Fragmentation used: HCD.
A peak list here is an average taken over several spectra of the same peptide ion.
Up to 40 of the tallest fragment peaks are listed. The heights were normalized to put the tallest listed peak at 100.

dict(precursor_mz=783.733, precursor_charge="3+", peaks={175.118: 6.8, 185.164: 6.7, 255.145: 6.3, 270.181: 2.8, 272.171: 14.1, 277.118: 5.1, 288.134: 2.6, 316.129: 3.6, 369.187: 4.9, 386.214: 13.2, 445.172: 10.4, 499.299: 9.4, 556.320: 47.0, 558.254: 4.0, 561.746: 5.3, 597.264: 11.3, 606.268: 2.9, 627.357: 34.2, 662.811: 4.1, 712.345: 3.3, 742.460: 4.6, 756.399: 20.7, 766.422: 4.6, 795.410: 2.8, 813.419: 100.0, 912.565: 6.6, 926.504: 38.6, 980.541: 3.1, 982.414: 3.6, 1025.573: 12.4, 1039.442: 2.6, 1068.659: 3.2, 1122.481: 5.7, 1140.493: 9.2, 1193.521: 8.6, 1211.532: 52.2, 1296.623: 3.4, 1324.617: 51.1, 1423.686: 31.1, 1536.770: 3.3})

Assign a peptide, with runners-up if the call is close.
#1 Q(pyro)GFELDATHGTAIVLGEAGINPR: high, 99%

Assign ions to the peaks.
- y1+, 175.118
- y2+, 272.171
- y3+, 386.214
- y4+, 499.299
- y5+, 556.320
- y6+, 627.357
- y7+, 756.399
- y8+, 813.419
- y9+, 926.504
- y10+, 1025.573
- b3+, 316.129
- b4+, 445.172
- b5+, 558.254
- b10+, 1039.442
- b11+, 1140.493
- b12+, 1211.532
- b12++, 606.268
- b13+, 1324.617
- b13++, 662.811
- b14+, 1423.686
- b14++, 712.345
- b15+, 1536.770
- y2-NH3+, 255.145
- y3-NH3+, 369.187
- y8-H2O+, 795.410
- b11-H2O+, 1122.481
- b11-H2O++, 561.746
- b12-H2O+, 1193.521
- b12-H2O++, 597.264
- a3+, 288.134
- a13+, 1296.623
- int VLG, 270.181
- int FE, 277.118

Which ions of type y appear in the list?
y1, y2, y3, y4, y5, y6, y7, y8, y9 and y10.

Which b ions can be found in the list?
b3, b4, b5, b10, b11, b12, b13, b14 and b15.

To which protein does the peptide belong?
Carbamoyl phosphate synthase large chain (carB, P00968), residues 967 to 989.